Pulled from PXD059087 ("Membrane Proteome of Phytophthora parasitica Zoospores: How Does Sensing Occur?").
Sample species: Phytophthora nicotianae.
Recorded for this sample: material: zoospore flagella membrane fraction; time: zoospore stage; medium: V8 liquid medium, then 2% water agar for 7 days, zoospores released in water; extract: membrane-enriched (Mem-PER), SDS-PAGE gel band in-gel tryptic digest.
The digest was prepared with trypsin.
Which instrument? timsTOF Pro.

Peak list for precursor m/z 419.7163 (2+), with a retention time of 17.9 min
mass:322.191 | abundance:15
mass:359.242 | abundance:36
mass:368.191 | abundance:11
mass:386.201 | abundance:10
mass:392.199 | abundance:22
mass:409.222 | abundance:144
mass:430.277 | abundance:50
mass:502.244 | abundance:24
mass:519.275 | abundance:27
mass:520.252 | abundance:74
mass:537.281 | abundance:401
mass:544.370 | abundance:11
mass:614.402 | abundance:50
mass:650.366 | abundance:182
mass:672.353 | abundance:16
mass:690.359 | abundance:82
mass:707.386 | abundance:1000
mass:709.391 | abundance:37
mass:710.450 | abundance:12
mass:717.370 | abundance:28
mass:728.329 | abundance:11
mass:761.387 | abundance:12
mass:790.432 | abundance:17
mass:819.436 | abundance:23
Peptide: MGLQSFR - 0.99
PTMs: none
Formula: C36H59N11O10S
Monoisotopic mass: 837.4167 Da
Precursor error: +1.6 ppm
Backbone bonds with an ion: 5 of 6
Ion assignments: y2 (322.191), y3-NH3 (392.199), y3 (409.222), y4-H2O (519.275), y4-NH3 (520.252), y4 (537.281), y5 (650.366), y6-NH3 (690.359), y6 (707.386)